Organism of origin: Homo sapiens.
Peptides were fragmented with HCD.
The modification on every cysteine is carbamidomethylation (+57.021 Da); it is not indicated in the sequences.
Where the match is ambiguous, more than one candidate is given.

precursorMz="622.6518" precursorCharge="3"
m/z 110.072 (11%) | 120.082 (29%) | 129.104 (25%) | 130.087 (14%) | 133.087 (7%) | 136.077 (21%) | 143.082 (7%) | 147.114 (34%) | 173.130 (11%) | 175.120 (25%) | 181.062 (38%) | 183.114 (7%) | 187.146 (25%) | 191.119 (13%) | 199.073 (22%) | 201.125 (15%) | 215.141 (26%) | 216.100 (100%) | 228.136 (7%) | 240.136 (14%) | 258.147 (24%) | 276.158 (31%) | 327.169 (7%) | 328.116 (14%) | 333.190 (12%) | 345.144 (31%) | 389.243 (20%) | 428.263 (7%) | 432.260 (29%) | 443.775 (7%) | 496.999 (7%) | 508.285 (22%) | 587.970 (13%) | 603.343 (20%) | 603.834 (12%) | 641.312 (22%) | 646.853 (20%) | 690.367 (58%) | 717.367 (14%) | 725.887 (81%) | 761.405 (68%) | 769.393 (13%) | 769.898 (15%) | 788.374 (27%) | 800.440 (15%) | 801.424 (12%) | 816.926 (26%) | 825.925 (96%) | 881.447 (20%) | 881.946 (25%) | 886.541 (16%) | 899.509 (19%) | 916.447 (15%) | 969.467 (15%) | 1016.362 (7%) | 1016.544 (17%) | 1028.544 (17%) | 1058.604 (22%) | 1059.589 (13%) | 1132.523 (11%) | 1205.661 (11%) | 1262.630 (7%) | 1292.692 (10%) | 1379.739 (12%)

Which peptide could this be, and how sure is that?
SQEAASSFGDDRLLIEK
How sure: near certain, 99%

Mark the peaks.
120.082 is Imm-F; 129.104 is y1-H2O; 130.087 is y1-NH3; 143.082 is internal AA; 147.114 is y1; 199.073 is b2-NH3; 216.100 is b2; 258.147 is y2-H2O; 276.158 is y2; 328.116 is b3-NH3; 345.144 is b3; 389.243 is y3; 443.775 is y7 2+; 646.853 is y11 2+; 690.367 is y12 2+; 717.367 is y13-NH3 2+; 725.887 is y13 2+; 761.405 is y14 2+; 816.926 is y15-H2O 2+; 825.925 is y15 2+; 881.447 is y16-NH3 2+; 881.946 is y16-NH3 2+ M+1; 886.541 is y7; 1058.604 is y9; 1205.661 is y10; 1292.692 is y11; 1379.739 is y12